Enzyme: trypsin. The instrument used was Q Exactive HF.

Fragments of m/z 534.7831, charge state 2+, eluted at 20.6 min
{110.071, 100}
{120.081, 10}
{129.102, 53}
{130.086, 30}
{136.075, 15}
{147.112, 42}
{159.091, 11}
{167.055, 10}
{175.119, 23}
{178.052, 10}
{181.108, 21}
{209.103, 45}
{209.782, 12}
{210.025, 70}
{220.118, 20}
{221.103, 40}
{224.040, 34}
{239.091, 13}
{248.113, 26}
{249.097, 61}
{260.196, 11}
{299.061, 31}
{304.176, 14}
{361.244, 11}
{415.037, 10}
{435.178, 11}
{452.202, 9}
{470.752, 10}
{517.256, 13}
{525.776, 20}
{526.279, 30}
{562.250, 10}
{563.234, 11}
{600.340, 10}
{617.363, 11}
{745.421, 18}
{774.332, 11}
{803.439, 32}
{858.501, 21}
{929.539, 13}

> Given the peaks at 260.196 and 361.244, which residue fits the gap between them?
With a residue mass of 101.048, threonine (T) matches the gap of 101.048.

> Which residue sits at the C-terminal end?
K (lysine).

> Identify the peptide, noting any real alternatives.
QHWQQTLK - 0.99

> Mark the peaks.
147.112 (y1), 260.196 (y2), 361.244 (y3), 617.363 (y5), 803.439 (y6), 470.752 (y7²⁺), 452.202 (b3), 129.102 (y1-H2O), 130.086 (y1-NH3), 600.340 (y5-NH3), 248.113 (b2-H2O), 249.097 (b2-NH3), 435.178 (b3-NH3), 562.250 (b4-H2O), 563.234 (b4-NH3), 525.776 (prec-H2O²⁺), 110.071 (imm H), 159.091 (imm W)

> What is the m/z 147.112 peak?
The peak at m/z 147.112 comes from y1, that is, the last residue (K), charge 1+.

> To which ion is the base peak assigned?
At m/z 110.071 the ion is imm H, which denotes the immonium ion of histidine.

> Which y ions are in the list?
y1, y2, y3, y5, y6 and y7.